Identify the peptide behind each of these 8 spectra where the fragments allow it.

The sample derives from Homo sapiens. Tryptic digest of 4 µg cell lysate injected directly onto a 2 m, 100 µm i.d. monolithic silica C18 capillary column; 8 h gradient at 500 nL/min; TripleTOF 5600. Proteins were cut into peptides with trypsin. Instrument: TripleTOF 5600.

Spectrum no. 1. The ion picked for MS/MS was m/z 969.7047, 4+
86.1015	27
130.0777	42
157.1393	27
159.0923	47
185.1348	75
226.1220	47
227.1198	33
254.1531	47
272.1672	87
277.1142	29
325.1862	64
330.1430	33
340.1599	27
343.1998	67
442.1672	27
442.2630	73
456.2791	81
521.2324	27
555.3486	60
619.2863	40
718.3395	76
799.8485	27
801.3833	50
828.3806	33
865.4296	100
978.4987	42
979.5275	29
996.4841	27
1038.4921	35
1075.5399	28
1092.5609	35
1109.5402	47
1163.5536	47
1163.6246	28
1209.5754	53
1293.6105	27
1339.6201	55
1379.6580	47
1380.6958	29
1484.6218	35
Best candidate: AISALVPQGGPVLC(cam)RDEMEEWSASEANLFEEALEK
Probability: 60%
Close rivals: -
Assignments:
immonium W	159.0923
b3-H2O	254.1531
b4-H2O	325.1862
int. PQGG	340.1599
b4	343.1998
y4-H2O	442.2630
b5	456.2791
b6	555.3486
y7	865.4296
y8	978.4987
y9-NH3	1075.5399
y9	1092.5609
y12	1379.6580

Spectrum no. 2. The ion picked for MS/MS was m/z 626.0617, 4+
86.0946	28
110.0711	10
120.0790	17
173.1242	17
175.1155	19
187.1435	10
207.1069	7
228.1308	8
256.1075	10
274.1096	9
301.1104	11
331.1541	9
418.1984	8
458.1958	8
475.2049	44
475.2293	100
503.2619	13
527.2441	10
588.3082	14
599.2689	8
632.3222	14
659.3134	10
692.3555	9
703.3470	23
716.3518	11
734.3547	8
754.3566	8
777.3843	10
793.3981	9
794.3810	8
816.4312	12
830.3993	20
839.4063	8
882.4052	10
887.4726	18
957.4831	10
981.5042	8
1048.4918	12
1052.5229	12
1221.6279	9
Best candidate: LSFGDTLQVQNIHGAFNALGGADR
Probability: 60%
Close rivals: -
Assignments:
immonium L/I	86.0946
immonium H	110.0711
immonium F	120.0790
y1	175.1155
y4	418.1984
y5-NH3	458.1958
y5	475.2293
y6	588.3082
b7-H2O	716.3518
b18(2+)	957.4831

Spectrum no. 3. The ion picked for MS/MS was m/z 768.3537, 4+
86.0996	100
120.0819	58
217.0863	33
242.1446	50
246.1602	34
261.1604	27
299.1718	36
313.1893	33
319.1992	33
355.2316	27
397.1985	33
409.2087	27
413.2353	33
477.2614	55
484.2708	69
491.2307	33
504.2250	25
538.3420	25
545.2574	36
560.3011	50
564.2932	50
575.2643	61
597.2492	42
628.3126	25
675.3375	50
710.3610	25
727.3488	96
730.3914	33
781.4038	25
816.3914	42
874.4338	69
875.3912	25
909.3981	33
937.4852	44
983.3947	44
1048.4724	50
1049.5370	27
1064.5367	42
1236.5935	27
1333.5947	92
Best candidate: LQAVMC(cam)IISTIMESC(cam)PSTSSFYSSATAK
Probability: 90%
Close rivals: -
Assignments:
immonium F	120.0819
int. QAV	299.1718
b3	313.1893
y3	319.1992
y5	477.2614
y6	564.2932
y11(2+)	575.2643
y7	727.3488
y8	874.4338
y12	1236.5935

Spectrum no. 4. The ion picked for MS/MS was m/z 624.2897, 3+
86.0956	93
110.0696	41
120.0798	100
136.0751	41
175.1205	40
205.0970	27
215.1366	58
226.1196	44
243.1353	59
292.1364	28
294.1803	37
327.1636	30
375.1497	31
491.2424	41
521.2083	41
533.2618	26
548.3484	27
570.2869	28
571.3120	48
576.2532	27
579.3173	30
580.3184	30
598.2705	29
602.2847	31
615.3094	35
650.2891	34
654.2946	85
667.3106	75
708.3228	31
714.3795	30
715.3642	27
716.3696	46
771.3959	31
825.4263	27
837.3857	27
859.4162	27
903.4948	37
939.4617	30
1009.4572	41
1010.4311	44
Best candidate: VQSTADIFGDEEGDLFK
Probability: 90%
Close rivals: -
Assignments:
immonium L/I	86.0956
immonium F	120.0798
y2	294.1803
int. STAD	375.1497
y5	579.3173
b6	602.2847
b7	715.3642
y7	837.3857
y9	1009.4572

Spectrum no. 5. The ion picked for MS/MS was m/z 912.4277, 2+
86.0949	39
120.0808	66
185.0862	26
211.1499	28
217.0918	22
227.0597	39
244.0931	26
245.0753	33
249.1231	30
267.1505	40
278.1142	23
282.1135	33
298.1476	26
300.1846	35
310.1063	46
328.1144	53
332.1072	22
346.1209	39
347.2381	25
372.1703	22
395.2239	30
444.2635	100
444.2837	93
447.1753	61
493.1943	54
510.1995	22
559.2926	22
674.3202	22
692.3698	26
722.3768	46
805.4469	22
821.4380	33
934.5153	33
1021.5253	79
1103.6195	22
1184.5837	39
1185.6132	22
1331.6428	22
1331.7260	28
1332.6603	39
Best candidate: EDTFFYSLVYDPSLK
Probability: 99%
Close rivals: -
Assignments:
immonium L/I	86.0949
immonium F	120.0808
b2	245.0753
b3-H2O	328.1144
b3	346.1209
y4	444.2837
b4	493.1943
y6	722.3768
y7	821.4380
y8	934.5153

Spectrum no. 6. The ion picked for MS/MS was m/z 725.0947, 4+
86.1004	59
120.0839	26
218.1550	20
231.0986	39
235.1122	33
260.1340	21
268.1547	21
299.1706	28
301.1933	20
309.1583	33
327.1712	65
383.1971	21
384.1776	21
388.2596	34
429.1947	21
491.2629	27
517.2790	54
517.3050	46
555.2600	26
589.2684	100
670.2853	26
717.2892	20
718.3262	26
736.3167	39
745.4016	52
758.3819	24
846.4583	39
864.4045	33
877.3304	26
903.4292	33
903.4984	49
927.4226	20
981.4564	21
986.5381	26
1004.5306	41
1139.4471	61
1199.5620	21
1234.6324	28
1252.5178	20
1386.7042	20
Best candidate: FDPTQFQDC(cam)IIQGLTETGTDLEAVAK
Probability: 90%
Close rivals: -
Assignments:
int. TE	231.0986
a2	235.1122
int. IQG	299.1706
y4	388.2596
y5	517.3050
b5	589.2684
b6-H2O	718.3262
b6	736.3167
y7	745.4016
y15-NH3(2+)	758.3819
y8	846.4583
b7	864.4045
y10	1004.5306
b9	1139.4471
y12	1234.6324
b10	1252.5178
y14-H2O	1386.7042

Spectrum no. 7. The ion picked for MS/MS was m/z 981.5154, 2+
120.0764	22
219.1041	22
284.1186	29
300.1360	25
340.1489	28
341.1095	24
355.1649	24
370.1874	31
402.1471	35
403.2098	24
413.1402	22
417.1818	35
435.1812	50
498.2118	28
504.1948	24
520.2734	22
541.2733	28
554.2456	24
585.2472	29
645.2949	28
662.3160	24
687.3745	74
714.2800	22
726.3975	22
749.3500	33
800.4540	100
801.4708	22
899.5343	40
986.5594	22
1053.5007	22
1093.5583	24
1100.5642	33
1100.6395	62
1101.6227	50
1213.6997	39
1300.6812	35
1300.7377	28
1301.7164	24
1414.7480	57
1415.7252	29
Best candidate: AFTDLNSINSVLGGGILDR
Probability: 90%
Close rivals: -
Assignments:
b4-H2O	417.1818
b4	435.1812
b6-NH3	645.2949
b6	662.3160
y7	687.3745
b7	749.3500
y8	800.4540
y9	899.5343
y10	986.5594
y12	1213.6997
y13	1300.7377
y14	1414.7480

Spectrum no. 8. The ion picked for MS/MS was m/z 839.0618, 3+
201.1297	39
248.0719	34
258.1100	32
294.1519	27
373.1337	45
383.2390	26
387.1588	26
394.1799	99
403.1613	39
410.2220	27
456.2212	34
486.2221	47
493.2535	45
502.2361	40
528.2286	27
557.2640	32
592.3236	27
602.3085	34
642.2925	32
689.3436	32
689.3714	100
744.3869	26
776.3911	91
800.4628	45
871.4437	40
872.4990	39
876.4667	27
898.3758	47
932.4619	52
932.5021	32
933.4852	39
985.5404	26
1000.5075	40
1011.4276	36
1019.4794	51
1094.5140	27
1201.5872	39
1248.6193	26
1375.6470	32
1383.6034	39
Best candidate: SC(cam)FGFEGLLGAEDLSGVSPVVC(cam)SK
Probability: 90%
Close rivals: -
Assignments:
b2	248.0719
int. GAE	258.1100
y3	394.1799
y4	493.2535
y5	592.3236
y6	689.3714
y7	776.3911
b8	898.3758
y9	932.5021
b13	1383.6034